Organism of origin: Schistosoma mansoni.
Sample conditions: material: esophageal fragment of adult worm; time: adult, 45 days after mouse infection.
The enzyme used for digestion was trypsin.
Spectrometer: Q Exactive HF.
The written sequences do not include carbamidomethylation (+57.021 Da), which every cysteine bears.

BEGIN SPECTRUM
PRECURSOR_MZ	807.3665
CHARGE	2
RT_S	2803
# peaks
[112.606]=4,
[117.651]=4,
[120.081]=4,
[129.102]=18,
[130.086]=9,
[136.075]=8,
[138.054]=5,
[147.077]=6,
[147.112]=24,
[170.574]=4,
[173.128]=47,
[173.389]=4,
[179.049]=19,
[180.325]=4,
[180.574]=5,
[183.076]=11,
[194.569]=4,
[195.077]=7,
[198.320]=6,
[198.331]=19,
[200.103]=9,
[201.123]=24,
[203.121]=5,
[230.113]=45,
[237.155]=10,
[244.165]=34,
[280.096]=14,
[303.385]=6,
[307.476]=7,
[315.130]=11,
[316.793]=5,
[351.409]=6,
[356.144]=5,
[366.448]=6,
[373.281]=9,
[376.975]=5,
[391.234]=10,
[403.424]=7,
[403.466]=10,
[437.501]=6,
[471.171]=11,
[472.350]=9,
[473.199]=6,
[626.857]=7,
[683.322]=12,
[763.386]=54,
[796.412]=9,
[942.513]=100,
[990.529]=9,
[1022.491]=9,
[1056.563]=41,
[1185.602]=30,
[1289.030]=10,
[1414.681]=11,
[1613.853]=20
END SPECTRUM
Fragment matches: y_2 = 244.17, y_1 = 147.11, y_1-H2O = 129.10, b_3 = 315.13, b_2-NH3 = 183.08, y_3 = 391.23, b_2 = 200.10, y_8 = 1022.49, y_1-NH3 = 130.09, Y immonium = 136.08, F immonium = 120.08
Best candidate: AQDYNCQTIEFPK (confidence 99%)
Molecular formula: C70H104N18O24S | Monoisotopic mass: 1612.7192 Da | Bonds covered: 6 of 12 | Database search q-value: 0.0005 | Species: Schistosoma mansoni | Precursor neutral mass: 1612.718 Da | Residues the ladder does not order: A1-Q2, Y4-N5, C6-E10